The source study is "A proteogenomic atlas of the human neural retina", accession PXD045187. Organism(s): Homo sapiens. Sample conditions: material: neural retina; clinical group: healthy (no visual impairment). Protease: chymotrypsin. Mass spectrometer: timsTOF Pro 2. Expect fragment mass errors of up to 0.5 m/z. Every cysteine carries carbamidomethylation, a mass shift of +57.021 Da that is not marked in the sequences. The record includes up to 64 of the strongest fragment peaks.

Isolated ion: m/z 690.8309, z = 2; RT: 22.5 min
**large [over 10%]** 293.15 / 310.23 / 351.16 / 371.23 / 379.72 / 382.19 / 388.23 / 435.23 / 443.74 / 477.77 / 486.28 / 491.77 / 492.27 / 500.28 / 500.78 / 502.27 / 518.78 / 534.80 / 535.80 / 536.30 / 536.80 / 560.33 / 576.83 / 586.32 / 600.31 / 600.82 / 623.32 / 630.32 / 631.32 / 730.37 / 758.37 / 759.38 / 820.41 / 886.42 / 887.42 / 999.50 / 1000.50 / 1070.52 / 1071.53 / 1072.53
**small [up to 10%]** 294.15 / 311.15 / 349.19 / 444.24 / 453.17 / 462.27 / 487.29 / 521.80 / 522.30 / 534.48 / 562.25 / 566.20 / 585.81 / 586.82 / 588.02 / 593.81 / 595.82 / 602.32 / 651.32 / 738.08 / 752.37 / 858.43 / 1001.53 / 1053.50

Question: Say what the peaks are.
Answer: 311.15: y2 | 382.19: y3 | 623.32: y5 | 371.23: b3 | 502.27: b4 | 630.32: b5 | 758.37: b6 | 886.42: b7 | 443.74: b7 2+ | 999.50: b8 | 500.28: b8 2+ | 1070.52: b9 | 535.80: b9 2+ | 600.31: b10 2+ | 293.15: y2-H2O | 1053.50: b9-NH3 | 602.32: a5 | 631.32: b5 13C | 759.38: b6 13C | 887.42: b7 13C | 1000.50: b8 13C | 1071.53: b9 13C

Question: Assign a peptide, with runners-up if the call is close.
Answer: RDVMQQQLAEY (high)